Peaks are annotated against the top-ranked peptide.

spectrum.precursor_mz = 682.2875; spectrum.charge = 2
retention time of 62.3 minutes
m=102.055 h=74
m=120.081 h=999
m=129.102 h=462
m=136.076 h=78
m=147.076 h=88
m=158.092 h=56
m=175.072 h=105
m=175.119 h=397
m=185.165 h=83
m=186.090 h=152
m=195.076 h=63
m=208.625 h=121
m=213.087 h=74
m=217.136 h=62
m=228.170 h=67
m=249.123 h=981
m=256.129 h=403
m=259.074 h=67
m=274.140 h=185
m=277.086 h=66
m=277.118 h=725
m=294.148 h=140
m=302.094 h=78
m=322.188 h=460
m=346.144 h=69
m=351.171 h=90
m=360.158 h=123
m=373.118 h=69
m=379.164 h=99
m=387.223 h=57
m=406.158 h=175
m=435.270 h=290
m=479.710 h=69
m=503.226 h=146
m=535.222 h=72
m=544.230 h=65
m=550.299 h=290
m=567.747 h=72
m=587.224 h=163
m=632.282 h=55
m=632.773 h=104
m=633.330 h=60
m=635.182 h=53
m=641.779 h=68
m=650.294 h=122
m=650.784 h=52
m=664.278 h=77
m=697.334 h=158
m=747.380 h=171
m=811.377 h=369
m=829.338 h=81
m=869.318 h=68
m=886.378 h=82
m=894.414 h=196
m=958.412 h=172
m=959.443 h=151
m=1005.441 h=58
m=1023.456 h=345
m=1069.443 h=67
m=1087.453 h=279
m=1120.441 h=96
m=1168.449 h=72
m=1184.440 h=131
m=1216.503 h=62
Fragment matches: 102.055 -> imm(E); 120.081 -> imm(F); 158.092 -> y1-NH3; 175.119 -> y1; 249.123 -> a2; 259.074 -> internal EM(ox)-H2O; 277.086 -> internal EM(ox); 277.118 -> b2; 322.188 -> y2; 406.158 -> b3; 435.270 -> y3; 479.710 -> y7²⁺; 535.222 -> y8-H2O²⁺; 544.230 -> y8²⁺; 550.299 -> y4; 697.334 -> y5; 747.380 -> y6-CH4SO; 811.377 -> y6; 894.414 -> y7-CH4SO; 958.412 -> y7; 1023.456 -> y8-CH4SO; 1069.443 -> y8-H2O; 1087.453 -> y8; 1216.503 -> y9
Peptide: FEEM(ox)NM(ox)DLFR
Estimated confidence: near certain
Runners-up: none
Modifications: oxidation on M4 and oxidation on M6
Neutral mass: 1362.560 Da
Order not fixed by the main ion series: none

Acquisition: Derived from Arabidopsis thaliana. Sample details: strain: Columbia-0; genotype: wild type. For digestion, trypsin was used. MS instrument: Q Exactive HF | fragmentation: HCD.